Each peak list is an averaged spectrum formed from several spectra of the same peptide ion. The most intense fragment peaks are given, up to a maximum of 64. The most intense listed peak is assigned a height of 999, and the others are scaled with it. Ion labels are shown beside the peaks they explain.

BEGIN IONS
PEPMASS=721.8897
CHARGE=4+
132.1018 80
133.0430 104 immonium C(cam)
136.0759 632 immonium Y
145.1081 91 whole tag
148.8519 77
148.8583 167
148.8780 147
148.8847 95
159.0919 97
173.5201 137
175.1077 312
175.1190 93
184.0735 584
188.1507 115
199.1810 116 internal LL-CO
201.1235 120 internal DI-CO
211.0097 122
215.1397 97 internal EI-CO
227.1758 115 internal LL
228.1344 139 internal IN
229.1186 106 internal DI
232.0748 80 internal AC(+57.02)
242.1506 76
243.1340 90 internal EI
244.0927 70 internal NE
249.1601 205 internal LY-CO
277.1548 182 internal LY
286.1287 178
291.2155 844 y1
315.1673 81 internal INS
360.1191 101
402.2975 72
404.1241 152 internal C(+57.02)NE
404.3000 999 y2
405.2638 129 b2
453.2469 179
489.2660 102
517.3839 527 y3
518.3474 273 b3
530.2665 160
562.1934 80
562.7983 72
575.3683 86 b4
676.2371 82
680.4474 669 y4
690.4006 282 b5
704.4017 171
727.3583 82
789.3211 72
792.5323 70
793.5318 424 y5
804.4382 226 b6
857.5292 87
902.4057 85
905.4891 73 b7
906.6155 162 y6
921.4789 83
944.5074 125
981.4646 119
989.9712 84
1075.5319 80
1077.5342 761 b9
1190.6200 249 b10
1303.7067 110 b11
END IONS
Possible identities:
1) (+144.10)-FLLGDNTGDIINSAC(+57.02)NEILYILK(+144.10) (99%)
Theoretical neutral mass: 2883.5296 Da; Intensity explained: 66%; Bond coverage: 15 of 22

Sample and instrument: Sampled organism(s): Plasmodium falciparum. Fragment ions were generated by HCD.